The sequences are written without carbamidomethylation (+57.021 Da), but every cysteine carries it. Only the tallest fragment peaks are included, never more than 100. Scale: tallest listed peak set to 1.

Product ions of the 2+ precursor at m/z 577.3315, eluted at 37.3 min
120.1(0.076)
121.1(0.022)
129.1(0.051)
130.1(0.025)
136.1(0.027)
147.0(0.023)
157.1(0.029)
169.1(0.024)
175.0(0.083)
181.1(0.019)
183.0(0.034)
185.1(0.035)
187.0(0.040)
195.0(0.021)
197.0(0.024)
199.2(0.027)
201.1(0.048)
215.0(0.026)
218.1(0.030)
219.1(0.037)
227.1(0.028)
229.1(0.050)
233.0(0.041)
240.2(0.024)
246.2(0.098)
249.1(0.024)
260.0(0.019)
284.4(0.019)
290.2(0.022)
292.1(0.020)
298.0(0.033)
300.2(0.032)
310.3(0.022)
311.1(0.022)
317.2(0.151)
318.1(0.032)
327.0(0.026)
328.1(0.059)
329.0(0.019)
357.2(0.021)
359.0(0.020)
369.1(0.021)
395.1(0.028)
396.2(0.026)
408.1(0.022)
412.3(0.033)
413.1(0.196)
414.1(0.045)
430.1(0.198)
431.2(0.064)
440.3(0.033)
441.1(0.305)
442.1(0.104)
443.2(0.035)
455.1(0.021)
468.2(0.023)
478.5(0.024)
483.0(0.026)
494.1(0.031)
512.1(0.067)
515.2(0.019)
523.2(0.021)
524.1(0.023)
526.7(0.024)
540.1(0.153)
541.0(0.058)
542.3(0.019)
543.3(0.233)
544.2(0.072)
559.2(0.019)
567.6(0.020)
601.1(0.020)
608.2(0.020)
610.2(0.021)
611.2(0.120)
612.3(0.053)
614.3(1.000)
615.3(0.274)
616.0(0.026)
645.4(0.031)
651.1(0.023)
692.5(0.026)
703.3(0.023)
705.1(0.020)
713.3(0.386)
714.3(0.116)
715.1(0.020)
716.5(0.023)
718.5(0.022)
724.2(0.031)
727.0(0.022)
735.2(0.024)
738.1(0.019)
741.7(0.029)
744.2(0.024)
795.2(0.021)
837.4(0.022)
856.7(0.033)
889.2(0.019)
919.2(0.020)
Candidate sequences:
1) [Gln->pyro-Glu]-QTDLVALLAAR - 99%
Modifications: cyclisation to pyroglutamate on the N-terminus
Theoretical neutral mass: 1152.6503 Da
Explained intensity: 65%
Bonds covered: 8 of 10
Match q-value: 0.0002
Observed mass: 1152.648 Da
Peak assignments: y1 175.0, a2 185.1, b2-H2O 195.0, y2 246.2, y3 317.2, b3 328.1, a4 413.1, y4 430.1, y4 13C 431.2, b4 441.1, b4 13C 442.1, b5-NH3 523.2, b5 540.1, b5 13C 541.0, y5 543.3, y5 13C 544.2, b6 611.2, b6 13C 612.3, y6 614.3, y6 13C 615.3, y7 713.3, y7 13C 714.3, b7 724.2, b8 837.4

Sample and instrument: The study's record names Drosophila melanogaster and Homo sapiens. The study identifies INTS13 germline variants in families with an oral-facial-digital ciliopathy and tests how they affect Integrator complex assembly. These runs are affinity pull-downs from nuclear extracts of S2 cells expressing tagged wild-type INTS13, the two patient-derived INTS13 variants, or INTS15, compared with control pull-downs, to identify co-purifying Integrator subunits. Cleaved with trypsin. The mass spectrometer used for acquisition was Orbitrap Fusion. Fragment masses are of low resolution, good to about 0.5 m/z.